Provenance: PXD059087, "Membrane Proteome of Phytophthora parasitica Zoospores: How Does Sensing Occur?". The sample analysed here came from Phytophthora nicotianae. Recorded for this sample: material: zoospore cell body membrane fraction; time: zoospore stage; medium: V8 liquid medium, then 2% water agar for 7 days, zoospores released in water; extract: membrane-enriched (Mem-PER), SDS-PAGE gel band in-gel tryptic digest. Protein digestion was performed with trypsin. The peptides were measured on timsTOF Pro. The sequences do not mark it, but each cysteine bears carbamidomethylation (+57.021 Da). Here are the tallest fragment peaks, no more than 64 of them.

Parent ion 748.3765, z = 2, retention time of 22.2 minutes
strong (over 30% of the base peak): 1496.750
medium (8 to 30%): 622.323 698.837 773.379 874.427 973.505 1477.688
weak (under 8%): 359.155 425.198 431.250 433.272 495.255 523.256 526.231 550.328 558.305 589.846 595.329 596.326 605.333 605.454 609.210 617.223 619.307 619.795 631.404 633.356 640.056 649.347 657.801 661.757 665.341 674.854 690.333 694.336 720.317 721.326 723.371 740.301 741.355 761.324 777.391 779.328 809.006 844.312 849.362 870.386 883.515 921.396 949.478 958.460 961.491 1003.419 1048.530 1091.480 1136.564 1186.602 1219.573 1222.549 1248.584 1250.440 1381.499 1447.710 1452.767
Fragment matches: [(619.307, "y5"), (773.379, "y7 +PG"), (874.427, "y8 +T"), (973.505, "y9 +V"), (1136.564, "y10 +Y"), (698.837, "y12 2+ +PY"), (523.256, "b4"), (622.323, "b5 +V"), (723.371, "b6 +T"), (1222.549, "b11"), (690.333, "y12-NH3 2+")]
Likeliest peptide: VPYYVTPGSEQ[Deamidated]VR
Conf.: 0.95
Chemical formula: C68H102N16O22
Precursor mass error: +2.0 ppm
Intensity explained: 26%
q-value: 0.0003
Residues the ladder does not order: P2-Y3, P7-G8, S9-Q11, V12-R13